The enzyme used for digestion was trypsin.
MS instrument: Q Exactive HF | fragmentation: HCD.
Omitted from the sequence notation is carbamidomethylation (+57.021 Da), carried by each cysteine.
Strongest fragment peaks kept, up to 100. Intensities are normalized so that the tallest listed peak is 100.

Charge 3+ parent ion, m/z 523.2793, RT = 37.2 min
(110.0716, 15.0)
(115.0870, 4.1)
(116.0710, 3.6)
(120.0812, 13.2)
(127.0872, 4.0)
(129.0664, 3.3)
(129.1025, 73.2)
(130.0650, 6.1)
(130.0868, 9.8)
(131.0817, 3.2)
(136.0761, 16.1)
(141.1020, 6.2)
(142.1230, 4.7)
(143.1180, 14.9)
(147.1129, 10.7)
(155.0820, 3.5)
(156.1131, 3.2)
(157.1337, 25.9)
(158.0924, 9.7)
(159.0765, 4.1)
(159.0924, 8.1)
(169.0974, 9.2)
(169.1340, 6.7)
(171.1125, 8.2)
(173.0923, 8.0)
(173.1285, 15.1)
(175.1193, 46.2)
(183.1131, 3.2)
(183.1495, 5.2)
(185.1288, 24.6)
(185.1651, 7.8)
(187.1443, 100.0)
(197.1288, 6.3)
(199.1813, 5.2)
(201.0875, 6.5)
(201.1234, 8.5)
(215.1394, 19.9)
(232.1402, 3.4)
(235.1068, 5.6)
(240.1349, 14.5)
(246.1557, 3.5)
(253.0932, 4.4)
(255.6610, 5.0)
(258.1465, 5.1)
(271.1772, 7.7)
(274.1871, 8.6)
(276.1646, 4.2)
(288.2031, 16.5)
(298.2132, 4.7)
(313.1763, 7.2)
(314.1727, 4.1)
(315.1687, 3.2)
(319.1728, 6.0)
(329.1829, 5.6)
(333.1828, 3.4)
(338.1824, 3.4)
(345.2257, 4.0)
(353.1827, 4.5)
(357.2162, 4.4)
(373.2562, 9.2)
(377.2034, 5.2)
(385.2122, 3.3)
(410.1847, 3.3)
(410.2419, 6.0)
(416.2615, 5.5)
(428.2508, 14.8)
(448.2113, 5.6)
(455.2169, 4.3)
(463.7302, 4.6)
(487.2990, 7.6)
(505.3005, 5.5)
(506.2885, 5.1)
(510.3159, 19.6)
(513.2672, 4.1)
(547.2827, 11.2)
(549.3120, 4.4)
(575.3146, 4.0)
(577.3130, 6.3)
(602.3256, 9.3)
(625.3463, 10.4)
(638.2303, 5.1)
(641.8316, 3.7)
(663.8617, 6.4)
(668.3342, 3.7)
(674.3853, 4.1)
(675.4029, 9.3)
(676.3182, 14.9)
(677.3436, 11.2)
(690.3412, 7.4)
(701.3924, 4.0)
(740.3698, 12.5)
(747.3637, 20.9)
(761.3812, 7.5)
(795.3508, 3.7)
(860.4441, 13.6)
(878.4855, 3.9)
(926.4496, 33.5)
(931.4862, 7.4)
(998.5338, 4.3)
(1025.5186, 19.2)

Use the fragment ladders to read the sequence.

Precursor: m/z 523.2793; charge: 3+; neutral mass: 1566.816 Da.

y ions: C-terminus first, starting mass water plus a proton (19.018):
y1 175.1193: +156.1015 = R
y2 274.1871: +99.0678 = V
y3 373.2562: +99.0691 = V
y4 510.3159: +137.0597 = H
y5 625.3463: +115.0304 = D
y6 740.3698: +115.0235 = D
y7 926.4496: +186.0798 = W
y8 1025.5186: +99.0690 = V
MH+ minus the last y ion: 542.30 = residues not identified by this step

Result: (542.30 Da)VWDDHVVR, incomplete where a mass is shown.

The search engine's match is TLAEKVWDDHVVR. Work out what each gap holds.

542.30 Da is TLAEK, whose residues add up to 542.306.
Peptide mass: 1566.815 Da (calculated).

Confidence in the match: confident, 99%
What each peak is: 110.0716 Imm-H, 158.0924 y(1)-NH3, 159.0924 Imm-W, 175.1193 y(1), 187.1443 a(2), 197.1288 b(2)-H2O, 215.1394 b(2), 255.6610 y(4)^2, 274.1871 y(2), 313.1763 y(5)^2, 314.1727 internal-LAE, 329.1829 internal-AEK, 357.2162 internal-EKV, 373.2562 y(3), 428.2508 internal-AEKV, 455.2169 y(7)-NH3^2, 463.7302 y(7)^2, 510.3159 y(4), 513.2672 y(8)^2, 577.3130 y(9)^2, 625.3463 y(5), 641.8316 y(10)^2, 677.3436 y(11)^2, 740.3698 y(6), 926.4496 y(7), 1025.5186 y(8)